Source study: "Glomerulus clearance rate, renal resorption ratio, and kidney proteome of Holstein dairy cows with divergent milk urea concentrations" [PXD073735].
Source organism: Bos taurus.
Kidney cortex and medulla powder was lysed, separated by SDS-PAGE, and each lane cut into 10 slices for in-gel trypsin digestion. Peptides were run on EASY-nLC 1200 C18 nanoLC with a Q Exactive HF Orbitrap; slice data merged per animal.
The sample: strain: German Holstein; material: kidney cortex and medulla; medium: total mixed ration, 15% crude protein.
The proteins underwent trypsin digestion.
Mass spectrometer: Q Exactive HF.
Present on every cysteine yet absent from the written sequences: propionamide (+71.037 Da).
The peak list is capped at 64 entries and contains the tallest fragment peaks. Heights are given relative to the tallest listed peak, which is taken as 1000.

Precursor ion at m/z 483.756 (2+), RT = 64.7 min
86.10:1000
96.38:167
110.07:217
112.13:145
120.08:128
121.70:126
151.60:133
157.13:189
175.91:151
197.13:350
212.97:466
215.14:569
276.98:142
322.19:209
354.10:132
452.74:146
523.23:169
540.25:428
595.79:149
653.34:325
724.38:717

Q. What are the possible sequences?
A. EIALW(diox)FR
Assignment confidence: fairly high, 90%

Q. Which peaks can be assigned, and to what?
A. L/I immonium 86.10, F immonium 120.08, a2+ 215.14, y2+ 322.19, y3-NH3+ 523.23, y3+ 540.25, y4+ 653.34, y5+ 724.38